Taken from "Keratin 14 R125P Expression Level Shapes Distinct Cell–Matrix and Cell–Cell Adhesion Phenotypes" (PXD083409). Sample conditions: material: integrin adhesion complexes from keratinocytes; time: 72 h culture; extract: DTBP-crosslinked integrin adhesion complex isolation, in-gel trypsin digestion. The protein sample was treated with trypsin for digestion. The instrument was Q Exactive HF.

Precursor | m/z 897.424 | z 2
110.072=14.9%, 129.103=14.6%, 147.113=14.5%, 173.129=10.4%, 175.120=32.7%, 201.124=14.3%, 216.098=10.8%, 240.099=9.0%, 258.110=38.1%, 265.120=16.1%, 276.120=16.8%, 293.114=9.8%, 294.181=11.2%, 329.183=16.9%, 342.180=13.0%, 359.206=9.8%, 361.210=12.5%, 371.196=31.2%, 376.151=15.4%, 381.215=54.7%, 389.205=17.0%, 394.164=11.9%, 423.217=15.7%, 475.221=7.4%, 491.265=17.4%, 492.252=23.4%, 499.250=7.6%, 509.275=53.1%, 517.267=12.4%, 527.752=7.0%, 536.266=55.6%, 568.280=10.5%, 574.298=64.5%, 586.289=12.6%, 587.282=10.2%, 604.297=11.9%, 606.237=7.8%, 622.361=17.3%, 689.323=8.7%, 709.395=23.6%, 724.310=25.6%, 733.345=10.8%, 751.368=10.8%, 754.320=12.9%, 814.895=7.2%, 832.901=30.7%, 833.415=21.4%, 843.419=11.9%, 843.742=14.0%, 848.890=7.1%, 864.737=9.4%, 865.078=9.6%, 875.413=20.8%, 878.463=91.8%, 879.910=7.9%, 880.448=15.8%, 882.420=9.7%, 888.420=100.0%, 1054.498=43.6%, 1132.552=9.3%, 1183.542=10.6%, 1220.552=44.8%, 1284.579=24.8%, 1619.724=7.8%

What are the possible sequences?
EYTVTEPERDGASPSR, probability 99%

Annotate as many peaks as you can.
TV-CO internal 173.13, y1 175.12, TV internal 201.12, GAS internal 216.10, a2 265.12, b2 293.11, y3-NH3 342.18, y3 359.21, b3-H2O 376.15, b3 394.16, y8++ 423.22, b4-H2O 475.22, y10-NH3++ 527.75, y10++ 536.27, y6 574.30, y7 689.32, y14++ 751.37, y15++ 832.90, parent-H2O++ 888.42, y10-NH3 1054.50, y11-NH3 1183.54, b10 1220.55, y12-NH3 1284.58, b15 1619.72

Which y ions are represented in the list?
y1, y3, y6, y7, y8, y10, y14 and y15.

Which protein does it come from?
Nidogen-1 (NID1, P14543), residues 588 to 603.

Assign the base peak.
mz=888.420; ion=parent-H2O++; description=the whole peptide after loss of water

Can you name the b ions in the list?
b2, b3, b10 and b15.